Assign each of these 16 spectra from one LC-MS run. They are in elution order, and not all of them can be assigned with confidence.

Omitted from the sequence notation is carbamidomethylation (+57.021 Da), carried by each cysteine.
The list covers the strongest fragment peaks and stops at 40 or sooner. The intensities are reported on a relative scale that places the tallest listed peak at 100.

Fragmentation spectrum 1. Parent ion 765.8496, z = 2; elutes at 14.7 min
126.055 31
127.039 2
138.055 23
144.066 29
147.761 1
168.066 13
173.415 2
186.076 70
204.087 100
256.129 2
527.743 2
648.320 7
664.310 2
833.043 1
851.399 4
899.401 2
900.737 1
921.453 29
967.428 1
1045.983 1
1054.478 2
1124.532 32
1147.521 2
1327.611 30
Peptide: unknown

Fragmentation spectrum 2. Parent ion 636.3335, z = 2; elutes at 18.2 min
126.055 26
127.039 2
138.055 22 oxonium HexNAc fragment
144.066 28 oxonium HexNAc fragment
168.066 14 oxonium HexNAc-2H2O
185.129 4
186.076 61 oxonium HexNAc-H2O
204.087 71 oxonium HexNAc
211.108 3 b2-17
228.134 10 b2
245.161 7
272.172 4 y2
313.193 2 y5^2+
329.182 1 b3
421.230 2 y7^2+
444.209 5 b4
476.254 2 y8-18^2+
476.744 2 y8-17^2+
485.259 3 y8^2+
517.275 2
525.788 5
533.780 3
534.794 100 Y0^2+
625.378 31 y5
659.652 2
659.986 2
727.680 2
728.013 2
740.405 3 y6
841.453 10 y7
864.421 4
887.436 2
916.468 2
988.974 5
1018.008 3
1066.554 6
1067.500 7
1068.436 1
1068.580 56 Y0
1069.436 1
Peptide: VQT(+203.08)DPQKPR [probable, 90%]
Mass error: +0.6 ppm; Backbone bonds with an ion: 5 of 8; Source protein: Nephronectin (NPNT, Q6UXI9); Species: Homo sapiens; Residues whose order the peaks leave open: P5-K7, P8-R9

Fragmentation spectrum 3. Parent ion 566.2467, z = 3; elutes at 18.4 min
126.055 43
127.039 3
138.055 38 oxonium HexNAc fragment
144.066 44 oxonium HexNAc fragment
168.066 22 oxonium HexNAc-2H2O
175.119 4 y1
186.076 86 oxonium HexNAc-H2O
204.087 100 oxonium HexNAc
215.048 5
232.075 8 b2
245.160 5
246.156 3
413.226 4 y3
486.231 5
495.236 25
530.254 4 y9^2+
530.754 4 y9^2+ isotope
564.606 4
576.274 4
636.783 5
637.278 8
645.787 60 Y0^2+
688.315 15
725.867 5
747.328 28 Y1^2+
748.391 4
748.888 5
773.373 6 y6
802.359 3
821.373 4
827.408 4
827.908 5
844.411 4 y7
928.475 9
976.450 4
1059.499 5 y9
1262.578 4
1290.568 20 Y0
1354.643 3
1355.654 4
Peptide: ACNTATCVTHR with O-linked sugar of composition HexNAc2 (+406.159 Da); the site is not settled [probable, 90%]

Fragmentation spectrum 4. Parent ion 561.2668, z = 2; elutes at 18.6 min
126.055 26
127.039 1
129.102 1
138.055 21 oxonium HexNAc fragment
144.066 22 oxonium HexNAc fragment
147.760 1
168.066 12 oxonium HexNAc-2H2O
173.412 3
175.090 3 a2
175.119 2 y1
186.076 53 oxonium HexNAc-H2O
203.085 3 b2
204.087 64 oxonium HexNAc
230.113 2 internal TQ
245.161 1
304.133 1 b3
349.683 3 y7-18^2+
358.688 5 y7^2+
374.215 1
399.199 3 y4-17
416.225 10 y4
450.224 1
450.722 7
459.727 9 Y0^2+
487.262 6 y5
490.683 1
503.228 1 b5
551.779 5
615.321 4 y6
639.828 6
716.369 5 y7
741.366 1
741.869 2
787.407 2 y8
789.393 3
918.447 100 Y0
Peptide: MATQAPGSR plus O-linked sugar of composition HexNAc1 (+203.079 Da), site not determined [probable, 90%]

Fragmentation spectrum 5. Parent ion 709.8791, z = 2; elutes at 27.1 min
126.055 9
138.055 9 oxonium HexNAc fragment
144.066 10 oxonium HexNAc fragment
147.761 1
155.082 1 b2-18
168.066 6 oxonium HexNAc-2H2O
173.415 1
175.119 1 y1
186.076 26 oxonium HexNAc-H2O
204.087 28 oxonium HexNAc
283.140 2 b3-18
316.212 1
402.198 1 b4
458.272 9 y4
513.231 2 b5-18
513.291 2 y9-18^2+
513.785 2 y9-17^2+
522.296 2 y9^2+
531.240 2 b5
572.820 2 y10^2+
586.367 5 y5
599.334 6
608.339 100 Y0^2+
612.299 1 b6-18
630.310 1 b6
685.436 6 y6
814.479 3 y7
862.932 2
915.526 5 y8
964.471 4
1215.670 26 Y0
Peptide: ATQTEVKPSVR with O-linked sugar of composition HexNAc1 (+203.079 Da) (unlocalised) [probable, 90%]

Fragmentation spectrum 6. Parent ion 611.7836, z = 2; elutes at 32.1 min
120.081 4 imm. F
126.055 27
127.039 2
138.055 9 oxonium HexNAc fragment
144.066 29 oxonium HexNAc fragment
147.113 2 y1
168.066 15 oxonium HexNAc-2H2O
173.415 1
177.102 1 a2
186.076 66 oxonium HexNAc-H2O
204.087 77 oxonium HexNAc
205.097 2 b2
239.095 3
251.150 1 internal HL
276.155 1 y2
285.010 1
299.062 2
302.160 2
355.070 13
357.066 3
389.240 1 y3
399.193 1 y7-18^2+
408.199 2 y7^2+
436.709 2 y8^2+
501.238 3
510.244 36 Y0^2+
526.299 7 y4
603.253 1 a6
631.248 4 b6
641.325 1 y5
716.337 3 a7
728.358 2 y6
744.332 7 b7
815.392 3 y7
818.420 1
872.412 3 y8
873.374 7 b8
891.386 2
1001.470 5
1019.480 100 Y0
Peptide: FGSSDHLEK and O-linked sugar of composition HexNAc1 (+203.079 Da), position not fixed by the fragments [probable, 90%]

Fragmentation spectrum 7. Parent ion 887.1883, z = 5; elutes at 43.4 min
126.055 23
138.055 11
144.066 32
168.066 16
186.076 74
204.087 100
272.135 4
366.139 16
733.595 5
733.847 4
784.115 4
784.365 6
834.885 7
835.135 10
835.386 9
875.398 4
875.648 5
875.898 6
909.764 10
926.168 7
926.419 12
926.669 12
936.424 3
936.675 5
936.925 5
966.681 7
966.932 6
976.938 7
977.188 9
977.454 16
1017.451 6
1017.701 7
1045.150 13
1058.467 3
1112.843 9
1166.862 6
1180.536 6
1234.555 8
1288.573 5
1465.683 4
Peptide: unassigned

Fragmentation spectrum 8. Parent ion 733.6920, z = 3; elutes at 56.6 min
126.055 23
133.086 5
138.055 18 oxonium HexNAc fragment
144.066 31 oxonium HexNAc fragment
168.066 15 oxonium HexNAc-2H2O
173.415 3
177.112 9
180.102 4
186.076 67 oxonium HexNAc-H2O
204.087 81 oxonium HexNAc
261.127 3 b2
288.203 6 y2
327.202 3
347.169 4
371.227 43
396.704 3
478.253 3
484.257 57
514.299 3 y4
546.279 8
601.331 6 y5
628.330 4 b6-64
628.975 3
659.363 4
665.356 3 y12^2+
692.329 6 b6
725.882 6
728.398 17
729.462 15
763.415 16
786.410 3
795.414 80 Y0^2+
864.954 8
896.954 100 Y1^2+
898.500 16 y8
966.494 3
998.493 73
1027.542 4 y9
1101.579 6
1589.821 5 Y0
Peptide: IM(+15.99)SSKEPSISPEIR plus O-linked sugar of composition HexNAc3 (+609.238 Da), site not determined [probable, 90%]

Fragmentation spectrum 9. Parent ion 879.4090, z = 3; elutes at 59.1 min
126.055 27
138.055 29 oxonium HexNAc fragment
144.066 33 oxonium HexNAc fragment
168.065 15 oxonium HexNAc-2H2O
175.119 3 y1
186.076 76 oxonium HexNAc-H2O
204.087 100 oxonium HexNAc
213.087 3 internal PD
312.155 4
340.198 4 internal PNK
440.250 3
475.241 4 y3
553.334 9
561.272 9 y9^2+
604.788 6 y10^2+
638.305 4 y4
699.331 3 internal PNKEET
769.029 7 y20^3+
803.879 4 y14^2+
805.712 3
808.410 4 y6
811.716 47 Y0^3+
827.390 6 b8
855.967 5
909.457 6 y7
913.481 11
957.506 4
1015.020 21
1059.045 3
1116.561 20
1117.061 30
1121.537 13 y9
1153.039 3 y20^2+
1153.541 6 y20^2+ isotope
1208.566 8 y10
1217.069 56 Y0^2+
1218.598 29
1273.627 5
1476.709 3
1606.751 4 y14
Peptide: GAPNKEETPATESPDTGLYYHR + O-linked sugar of composition HexNAc1 (+203.079 Da) (site open) [probable, 90%]

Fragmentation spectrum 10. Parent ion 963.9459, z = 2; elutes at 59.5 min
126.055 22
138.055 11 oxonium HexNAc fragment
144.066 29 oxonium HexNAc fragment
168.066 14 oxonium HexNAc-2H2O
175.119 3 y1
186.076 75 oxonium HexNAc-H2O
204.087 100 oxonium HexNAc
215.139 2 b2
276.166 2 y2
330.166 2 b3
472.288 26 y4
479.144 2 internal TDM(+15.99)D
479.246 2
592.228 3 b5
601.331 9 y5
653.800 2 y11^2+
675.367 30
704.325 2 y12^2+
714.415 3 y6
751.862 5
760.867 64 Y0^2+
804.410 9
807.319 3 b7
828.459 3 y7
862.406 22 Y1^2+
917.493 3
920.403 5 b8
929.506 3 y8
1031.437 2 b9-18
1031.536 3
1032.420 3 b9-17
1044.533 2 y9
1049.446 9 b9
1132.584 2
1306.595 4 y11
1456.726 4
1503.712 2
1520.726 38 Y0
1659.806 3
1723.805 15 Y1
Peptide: ITDM(+15.99)DTNLEPVTR + O-linked sugar of composition HexNAc2 (+406.159 Da) (site open) [probable, 90%]

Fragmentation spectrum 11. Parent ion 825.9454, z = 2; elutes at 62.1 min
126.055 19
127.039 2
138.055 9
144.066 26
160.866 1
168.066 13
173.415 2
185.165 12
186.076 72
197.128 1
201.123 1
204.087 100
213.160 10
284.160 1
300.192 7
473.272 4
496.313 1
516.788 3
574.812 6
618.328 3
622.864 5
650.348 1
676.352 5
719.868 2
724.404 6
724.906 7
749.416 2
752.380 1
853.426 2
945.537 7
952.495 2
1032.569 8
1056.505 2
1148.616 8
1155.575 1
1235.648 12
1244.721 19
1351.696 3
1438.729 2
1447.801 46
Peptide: not identified

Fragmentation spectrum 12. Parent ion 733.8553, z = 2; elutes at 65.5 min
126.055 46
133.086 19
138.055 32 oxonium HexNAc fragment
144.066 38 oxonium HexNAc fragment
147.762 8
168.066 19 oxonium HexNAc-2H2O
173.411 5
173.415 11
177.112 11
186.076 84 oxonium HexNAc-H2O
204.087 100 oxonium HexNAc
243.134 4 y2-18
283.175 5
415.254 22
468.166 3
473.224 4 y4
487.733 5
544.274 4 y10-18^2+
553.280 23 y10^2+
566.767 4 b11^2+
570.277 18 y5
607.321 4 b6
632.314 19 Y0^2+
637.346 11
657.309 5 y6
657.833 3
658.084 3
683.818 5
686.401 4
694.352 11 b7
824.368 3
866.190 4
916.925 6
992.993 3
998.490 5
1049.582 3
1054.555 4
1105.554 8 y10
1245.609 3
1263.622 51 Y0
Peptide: ASPLTHSPPDEL + O-linked sugar of composition HexNAc1 (+203.079 Da) (site open) [probable, 90%]

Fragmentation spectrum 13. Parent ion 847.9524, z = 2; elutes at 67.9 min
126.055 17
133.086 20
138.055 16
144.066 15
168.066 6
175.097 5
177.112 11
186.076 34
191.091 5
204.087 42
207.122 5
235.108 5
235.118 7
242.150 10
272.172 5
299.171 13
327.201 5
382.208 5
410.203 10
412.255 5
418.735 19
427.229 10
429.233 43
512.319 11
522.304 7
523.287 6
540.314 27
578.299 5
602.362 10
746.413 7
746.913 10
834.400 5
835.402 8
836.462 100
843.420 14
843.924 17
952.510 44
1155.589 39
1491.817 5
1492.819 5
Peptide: unknown

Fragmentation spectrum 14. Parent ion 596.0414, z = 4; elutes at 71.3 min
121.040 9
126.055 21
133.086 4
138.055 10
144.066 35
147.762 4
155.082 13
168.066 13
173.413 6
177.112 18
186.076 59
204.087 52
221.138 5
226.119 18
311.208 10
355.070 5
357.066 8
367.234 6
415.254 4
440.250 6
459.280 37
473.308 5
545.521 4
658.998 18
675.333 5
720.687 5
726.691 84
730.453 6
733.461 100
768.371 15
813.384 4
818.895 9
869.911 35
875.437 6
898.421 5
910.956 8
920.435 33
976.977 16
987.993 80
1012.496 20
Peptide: unassigned

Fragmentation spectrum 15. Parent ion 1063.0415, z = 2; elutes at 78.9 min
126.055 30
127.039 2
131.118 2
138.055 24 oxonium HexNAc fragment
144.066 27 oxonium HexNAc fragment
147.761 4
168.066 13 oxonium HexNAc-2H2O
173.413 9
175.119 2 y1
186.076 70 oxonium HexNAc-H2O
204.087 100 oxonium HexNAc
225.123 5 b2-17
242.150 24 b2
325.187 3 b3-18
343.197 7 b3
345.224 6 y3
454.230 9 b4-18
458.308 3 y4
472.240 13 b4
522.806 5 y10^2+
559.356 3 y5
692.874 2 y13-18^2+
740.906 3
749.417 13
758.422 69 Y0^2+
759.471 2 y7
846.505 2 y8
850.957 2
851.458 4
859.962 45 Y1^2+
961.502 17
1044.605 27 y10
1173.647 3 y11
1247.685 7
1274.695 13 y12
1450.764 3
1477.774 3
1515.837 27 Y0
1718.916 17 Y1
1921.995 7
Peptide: IQTEPTSSLTLGLR with O-linked sugar of composition HexNAc3 (+609.238 Da); the site is not settled [probable, 90%]

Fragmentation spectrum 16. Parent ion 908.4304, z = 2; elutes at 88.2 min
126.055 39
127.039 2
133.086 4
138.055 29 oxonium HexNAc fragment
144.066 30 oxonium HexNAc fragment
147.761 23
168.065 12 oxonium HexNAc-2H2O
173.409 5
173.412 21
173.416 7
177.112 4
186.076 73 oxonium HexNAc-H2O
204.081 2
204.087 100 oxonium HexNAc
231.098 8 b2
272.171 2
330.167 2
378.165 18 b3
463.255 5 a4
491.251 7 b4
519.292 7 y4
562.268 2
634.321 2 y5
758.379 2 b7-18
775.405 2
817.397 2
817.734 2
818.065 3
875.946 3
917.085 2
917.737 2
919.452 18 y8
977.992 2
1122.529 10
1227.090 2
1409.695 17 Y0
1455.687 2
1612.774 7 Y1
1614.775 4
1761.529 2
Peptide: TEFIPSTDPFQK + O-linked sugar of composition HexNAc2 (+406.159 Da) (site open) [probable, 90%]

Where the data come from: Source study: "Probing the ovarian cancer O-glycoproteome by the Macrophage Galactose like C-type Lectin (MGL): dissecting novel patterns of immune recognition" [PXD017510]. The sample derives from Homo sapiens. The study probes the ovarian cancer O-glycoproteome for Tn-carrying glycopeptides that bind the dendritic cell lectin MGL, using lectin weak affinity chromatography with MGL or VVA on glycoengineered ovarian cancer cells (COSMC knockout SimpleCells) and tumor tissues. These runs are VVA-enriched glycopeptides from total cell lysate or secretome of two ovarian cancer cell lines. Recorded for this sample: strain: OVCAR-3; material: total cell lysate; genotype: COSMC knockout (SimpleCell); medium: RPMI 1640 with 10% fetal calf serum; health: ovarian cancer; extract: VVA lectin weak affinity chromatography Tn-glycopeptide enrichment. Digestion protease: trypsin. Fragmentation: HCD; instrument: Orbitrap Fusion.